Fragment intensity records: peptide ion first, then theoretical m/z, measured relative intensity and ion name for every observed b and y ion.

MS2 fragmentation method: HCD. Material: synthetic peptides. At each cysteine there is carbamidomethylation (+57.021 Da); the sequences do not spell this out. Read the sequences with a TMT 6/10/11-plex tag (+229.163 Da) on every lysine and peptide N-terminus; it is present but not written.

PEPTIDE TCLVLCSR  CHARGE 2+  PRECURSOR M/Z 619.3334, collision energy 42
175.1190;86 = y1
262.1510;31 = y2
331.2179;34 = b1
422.1816;15 = y3
491.2485;83 = b2
535.2657;19 = y4
604.3326;100 = b3
634.3341;15 = y5
703.4010;72 = b4
747.4182;11 = y6
816.4851;21 = b5
907.4488;14 = y7
976.5157;3 = b6

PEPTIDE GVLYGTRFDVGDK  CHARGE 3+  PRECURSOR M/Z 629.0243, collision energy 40
287.1917;43 = b1
376.2757;88 = y1
386.2601;75 = b2
488.7925;70 = b7(2+)
491.3027;9 = y2
499.3441;100 = b3
548.3242;66 = y3
612.3327;3 = y9(2+)
619.8402;47 = b9(2+)
647.3926;36 = y4
662.4075;60 = b4
669.3744;3 = b10(2+)
693.8644;4 = y10(2+)
719.4290;53 = b5
750.4064;7 = y11(2+)
755.3986;28 = b12(2+)
762.4195;16 = y5
799.9406;3 = y12(2+)
820.4766;27 = b6
909.4879;15 = y6
1223.6582;3 = y9
1238.6731;3 = b9

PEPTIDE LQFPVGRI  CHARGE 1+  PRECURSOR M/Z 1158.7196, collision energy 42
288.2030;2 = y2
343.2543;66 = b1
345.2245;2 = y3
444.2929;2 = y4
471.3128;100 = b2
541.3456;6 = y5
618.3813;31 = b3
688.4141;2 = y6
715.4340;5 = b4
814.5024;3 = b5
871.5239;3 = b6

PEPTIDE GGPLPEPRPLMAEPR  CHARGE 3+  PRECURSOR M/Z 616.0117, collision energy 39
175.1190;25 = y1
272.1717;100 = y2
287.1917;5 = b1
344.2131;13 = b2
441.2659;4 = b3
472.2514;2 = y4
517.3032;5 = b8(2+)
533.7949;46 = y9(2+)
554.3500;34 = b4
603.2919;4 = y5
622.3716;2 = b10(2+)
646.8427;2 = y11(2+)
651.4027;3 = b5
687.8919;6 = b11(2+)
723.4105;8 = b12(2+)
780.4453;33 = b6
787.9318;25 = b13(2+)
813.4287;24 = y7
836.4581;2 = b14(2+)

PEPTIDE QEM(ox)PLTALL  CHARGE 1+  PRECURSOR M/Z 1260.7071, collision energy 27
358.2288;24 = b1
487.2714;47 = b2
627.4076;19 = y6
634.3068;100 = b3
731.3596;4 = b4
774.4430;5 = y7
844.4436;47 = b5
903.4856;3 = y8
945.4913;61 = b6
1016.5284;79 = b7
1129.6124;100 = b8

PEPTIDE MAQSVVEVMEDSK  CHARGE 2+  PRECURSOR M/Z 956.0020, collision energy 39
361.2107;48 = b1
376.2757;43 = y1
432.2478;40 = b2
463.3078;100 = y2
560.3064;47 = b3
578.3347;17 = y3
647.3384;53 = b4
707.3773;17 = y4
746.4068;43 = b5
838.4178;27 = y5
845.4752;31 = b6
937.4862;18 = y6
974.5178;42 = b7
1066.5288;17 = y7
1073.5863;19 = b8
1165.5972;23 = y8
1204.6267;11 = b9
1264.6656;7 = y9
1333.6693;7 = b10
1351.6976;13 = y10
1448.6963;12 = b11

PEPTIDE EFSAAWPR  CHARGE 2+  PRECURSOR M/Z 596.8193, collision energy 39
175.1190;26 = y1
272.1717;27 = y2
359.2128;27 = b1
458.2510;7 = y3
506.2812;9 = b2
529.2881;5 = y4
593.3132;18 = b3
600.3253;6 = y5
664.3503;57 = b4
687.3573;13 = y6
735.3875;100 = b5
834.4257;31 = y7
921.4668;16 = b6